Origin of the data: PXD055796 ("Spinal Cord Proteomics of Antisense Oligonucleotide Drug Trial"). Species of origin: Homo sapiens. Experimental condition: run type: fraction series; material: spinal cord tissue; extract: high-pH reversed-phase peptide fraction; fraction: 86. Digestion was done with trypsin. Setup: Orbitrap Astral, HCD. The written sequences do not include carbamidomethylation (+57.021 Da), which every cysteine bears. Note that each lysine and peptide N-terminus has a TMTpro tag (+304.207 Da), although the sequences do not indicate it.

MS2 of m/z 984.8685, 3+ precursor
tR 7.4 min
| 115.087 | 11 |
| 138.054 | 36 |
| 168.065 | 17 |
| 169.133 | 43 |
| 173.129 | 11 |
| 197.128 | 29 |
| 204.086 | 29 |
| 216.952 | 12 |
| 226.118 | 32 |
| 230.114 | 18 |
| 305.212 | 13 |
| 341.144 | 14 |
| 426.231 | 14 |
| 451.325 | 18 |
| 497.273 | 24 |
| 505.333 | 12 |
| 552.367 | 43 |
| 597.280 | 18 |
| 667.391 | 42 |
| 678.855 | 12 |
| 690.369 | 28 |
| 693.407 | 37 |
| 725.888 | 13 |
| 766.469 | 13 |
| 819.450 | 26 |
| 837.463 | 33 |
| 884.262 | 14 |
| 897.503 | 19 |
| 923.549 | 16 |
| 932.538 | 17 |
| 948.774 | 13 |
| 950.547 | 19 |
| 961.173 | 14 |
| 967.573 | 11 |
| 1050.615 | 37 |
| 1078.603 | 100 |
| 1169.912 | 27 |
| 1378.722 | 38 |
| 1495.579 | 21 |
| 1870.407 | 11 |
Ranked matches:
1. TVTSGSIQPVTQAPQAGQMVDTK 0.99
Molecular formula: C114[13C]14H216N30[15N]4O42S
Monoisotopic mass: 2951.5883 Da
Intensity explained: 66%
Protein match: Rab11 family-interacting protein 5 (RAB11FIP5, Q9BXF6)
Species: Homo sapiens
Precursor neutral mass: 2951.584 Da
Assignments:
ion	m/z
y1 +K	451.325
y2 +T	552.367
y3 +D	667.391
y4 +V	766.469
y5 +M	897.503
y10	1378.722
b2 +TV	505.333
b4 +TS	693.407
b6 +GS	837.463
b7 +I	950.547
b8 +Q	1078.603
b6-18	819.450
b7-18	932.538
a8	1050.615
internal PV-28	169.133
internal PV	197.128
internal QP	226.118
internal TQ	230.114
internal SIQP	426.231
internal PVTQA	497.273
intact tag	305.212